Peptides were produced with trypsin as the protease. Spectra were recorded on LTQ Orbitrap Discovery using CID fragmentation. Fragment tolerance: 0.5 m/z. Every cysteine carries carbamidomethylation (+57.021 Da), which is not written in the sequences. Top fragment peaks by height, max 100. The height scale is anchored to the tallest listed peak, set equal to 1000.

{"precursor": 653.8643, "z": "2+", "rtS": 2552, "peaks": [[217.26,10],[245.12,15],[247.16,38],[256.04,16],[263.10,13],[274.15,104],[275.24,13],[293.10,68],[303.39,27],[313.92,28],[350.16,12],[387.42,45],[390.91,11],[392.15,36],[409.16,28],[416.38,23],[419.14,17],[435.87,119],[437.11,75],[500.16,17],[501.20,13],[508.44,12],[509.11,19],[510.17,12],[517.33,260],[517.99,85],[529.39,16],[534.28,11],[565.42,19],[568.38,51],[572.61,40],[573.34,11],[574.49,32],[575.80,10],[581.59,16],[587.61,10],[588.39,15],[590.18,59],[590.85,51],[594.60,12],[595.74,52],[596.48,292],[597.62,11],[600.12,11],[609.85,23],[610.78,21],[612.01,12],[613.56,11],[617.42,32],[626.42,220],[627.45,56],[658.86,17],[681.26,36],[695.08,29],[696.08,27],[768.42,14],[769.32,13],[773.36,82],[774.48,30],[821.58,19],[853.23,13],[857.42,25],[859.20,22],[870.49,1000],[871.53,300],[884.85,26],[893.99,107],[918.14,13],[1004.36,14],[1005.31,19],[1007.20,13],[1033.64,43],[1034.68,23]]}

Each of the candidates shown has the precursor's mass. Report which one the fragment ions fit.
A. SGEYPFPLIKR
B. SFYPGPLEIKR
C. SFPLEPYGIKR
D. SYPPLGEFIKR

Best fit: A

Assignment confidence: 0.99
Fragment assignments: [(274.15, "b3"), (313.92, "y5^2"), (387.42, "y6^2"), (409.16, "a4"), (416.38, "y3"), (435.87, "y7^2"), (437.11, "b4"), (517.33, "y8^2"), (626.42, "y5"), (627.45, "y5 isotope"), (681.26, "b6"), (773.36, "y6"), (774.48, "y6 isotope"), (870.49, "y7"), (871.53, "y7 isotope"), (1033.64, "y8"), (1034.68, "y8 isotope")]